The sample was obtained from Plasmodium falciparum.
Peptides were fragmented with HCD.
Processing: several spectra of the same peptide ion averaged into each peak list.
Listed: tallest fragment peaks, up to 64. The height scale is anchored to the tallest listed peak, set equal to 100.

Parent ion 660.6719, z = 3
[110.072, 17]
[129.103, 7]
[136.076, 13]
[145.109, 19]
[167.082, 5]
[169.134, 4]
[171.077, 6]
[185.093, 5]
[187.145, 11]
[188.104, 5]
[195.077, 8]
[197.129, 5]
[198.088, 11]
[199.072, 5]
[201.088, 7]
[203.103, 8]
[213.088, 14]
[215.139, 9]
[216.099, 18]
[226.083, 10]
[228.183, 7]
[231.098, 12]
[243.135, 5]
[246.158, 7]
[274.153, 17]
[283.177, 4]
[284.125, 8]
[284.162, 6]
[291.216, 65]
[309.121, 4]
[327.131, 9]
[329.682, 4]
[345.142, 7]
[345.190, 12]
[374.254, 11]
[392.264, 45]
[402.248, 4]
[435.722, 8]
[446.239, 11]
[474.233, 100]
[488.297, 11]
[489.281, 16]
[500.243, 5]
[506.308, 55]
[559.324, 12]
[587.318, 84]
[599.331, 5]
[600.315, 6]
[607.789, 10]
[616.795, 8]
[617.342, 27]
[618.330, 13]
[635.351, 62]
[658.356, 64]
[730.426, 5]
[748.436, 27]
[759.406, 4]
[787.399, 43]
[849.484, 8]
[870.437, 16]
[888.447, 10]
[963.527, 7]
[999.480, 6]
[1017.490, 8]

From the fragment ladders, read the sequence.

Precursor m/z 660.6719 at 3+ works out to 1978.994 Da neutral mass.

Take water plus a proton (19.018) as the start and read the y series from the C-terminus:
y1 291.216: +272.198 = K(+144.10)
y2 392.264: +101.048 = T
y3 506.308: +114.044 = N
y4 635.351: +129.043 = E
y5 748.436: +113.085 = L/I
y6 849.484: +101.048 = T
y7 963.527: +114.043 = N
Subtracting the last y ion from MH+: 1016.47 = an open gap

Here is the b series, read from the N-terminus and starting from a proton (1.007):
b1 274.153: +273.146 = E with the terminal +144.10
b2 345.190: +71.037 = A
b3 474.233: +129.043 = E
b4 587.318: +113.085 = L/I
b5 658.356: +71.038 = A
b6 787.399: +129.043 = E
b7 888.447: +101.048 = T
b8 1017.490: +129.043 = E

The assignment is (itraq4)-EAEIAETENTLENTK(itraq4), and calculation gives its mass as 1978.994 Da. The ladders do not distinguish L from I.

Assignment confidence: firm
Fragment assignments:
m/z 291.216: y1
m/z 392.264: y2
m/z 506.308: y3
m/z 635.351: y4
m/z 748.436: y5
m/z 849.484: y6
m/z 963.527: y7
m/z 274.153: b1
m/z 345.190: b2
m/z 474.233: b3
m/z 587.318: b4
m/z 658.356: b5
m/z 787.399: b6
m/z 888.447: b7
m/z 1017.490: b8
m/z 374.254: y2-H2O
m/z 488.297: y3-H2O
m/z 489.281: y3-NH3
m/z 617.342: y4-H2O
m/z 618.330: y4-NH3
m/z 730.426: y5-H2O
m/z 870.437: b7-H2O
m/z 999.480: b8-H2O
m/z 246.158: a1
m/z 446.239: a3
m/z 559.324: a4
m/z 759.406: a6
m/z 187.145: int(TL-CO)
m/z 188.104: int(NT-CO)
m/z 197.129: int(TL-H2O)
m/z 198.088: int(NT-H2O)
m/z 201.088: int(AE)
m/z 203.103: int(ET-CO)
m/z 213.088: int(ET-H2O)
m/z 215.139: int(TL)
m/z 216.099: int(NT)
m/z 231.098: int(ET)
m/z 243.135: int(EI)
m/z 327.131: int(TEN-H2O)
m/z 345.142: int(TEN)
m/z 145.109: intact tag